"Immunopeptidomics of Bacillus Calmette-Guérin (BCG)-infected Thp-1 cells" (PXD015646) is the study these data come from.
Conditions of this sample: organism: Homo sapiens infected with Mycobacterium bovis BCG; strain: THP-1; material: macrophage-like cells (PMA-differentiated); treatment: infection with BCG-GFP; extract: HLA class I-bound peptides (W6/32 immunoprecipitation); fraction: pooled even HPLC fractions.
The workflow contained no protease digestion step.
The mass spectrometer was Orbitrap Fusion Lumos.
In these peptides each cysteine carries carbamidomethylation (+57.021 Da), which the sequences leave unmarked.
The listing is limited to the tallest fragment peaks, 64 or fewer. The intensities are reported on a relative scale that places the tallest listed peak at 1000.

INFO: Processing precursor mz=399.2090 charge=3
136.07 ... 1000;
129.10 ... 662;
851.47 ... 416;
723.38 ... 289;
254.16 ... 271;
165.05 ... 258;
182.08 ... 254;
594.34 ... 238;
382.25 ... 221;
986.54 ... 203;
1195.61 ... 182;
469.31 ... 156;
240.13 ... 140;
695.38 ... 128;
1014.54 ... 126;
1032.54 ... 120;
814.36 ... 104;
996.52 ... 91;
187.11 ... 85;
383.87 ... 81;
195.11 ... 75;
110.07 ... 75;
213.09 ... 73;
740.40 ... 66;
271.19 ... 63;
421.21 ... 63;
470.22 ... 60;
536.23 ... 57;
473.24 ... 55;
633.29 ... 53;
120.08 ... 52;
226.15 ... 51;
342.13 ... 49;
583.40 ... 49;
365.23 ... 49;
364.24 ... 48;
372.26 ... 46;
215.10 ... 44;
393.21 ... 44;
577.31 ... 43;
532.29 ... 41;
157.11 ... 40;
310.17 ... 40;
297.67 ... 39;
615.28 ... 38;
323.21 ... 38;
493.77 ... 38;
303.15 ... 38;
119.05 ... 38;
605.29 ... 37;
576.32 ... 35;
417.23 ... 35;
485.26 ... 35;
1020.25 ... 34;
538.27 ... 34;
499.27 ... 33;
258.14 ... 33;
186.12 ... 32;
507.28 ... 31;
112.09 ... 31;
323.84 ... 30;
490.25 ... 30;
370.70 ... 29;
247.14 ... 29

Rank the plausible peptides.
RPKPDEKYY (prob. 99%)

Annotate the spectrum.
112.09 is Imm-R-NH3; 136.07 is Imm-Y; 182.08 is y1; 213.09 is int PD; 226.15 is int PK; 240.13 is int EK-H2O; 254.16 is b2; 258.14 is int EK; 297.67 is b5^2; 323.21 is int PKP; 342.13 is int PDE; 364.24 is b3-H2O; 365.23 is b3-NH3; 382.25 is b3; 393.21 is prec-H2O^3; 417.23 is b7-H2O^2; 421.21 is int EKY; 470.22 is int KPDE; 473.24 is y3; 536.23 is int DEKY; 576.32 is b5-H2O; 577.31 is b5-NH3; 594.34 is b5; 633.29 is int PDEKY; 695.38 is a6; 723.38 is b6; 814.36 is y6; 851.47 is b7; 986.54 is a8; 996.52 is b8-H2O; 1014.54 is b8; 1195.61 is prec

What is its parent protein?
Ornithine decarboxylase (ODC1, P11926, Homo sapiens), residues 343 to 351.